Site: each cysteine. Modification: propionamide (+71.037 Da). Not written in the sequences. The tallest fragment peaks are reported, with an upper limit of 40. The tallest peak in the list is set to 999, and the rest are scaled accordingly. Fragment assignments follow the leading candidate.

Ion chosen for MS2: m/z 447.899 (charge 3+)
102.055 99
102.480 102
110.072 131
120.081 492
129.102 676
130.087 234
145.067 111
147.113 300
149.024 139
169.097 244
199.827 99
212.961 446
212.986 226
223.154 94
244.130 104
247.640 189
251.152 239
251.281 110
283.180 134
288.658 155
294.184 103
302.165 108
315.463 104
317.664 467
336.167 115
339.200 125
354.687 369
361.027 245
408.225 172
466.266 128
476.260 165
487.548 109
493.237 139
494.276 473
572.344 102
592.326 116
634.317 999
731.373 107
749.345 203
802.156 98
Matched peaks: y1 147.11, y2 294.18, y3 408.23, y5 634.32, y5^2 317.66, y6 749.35, y8^2 493.24, b2 244.13, b4 494.28, b4^2 247.64, b6^2 354.69, y1-H2O 129.10, y1-NH3 130.09, b3-H2O 339.20, b4-H2O 476.26, b5-NH3^2 288.66, int. LH-CO 223.15, int. LH 251.15, imm. E 102.06, imm. H 110.07, imm. F 120.08
Call: DKLHVDPENFK [99%]
PTMs: none; Molecular formula: C60H92N16O19; Share of listed intensity explained: 68%; Source protein: Hemoglobin subunit beta (HBB, P02070); Location: 93-103; Species: Bos taurus; Precursor neutral mass: 1340.675 Da

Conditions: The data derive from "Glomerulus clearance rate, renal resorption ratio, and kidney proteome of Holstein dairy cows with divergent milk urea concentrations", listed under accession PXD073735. Taxon: Bos taurus. Sample conditions: strain: German Holstein; material: kidney cortex and medulla; medium: total mixed ration, 15% crude protein. Proteolysis was carried out with trypsin. Instrument | Q Exactive HF.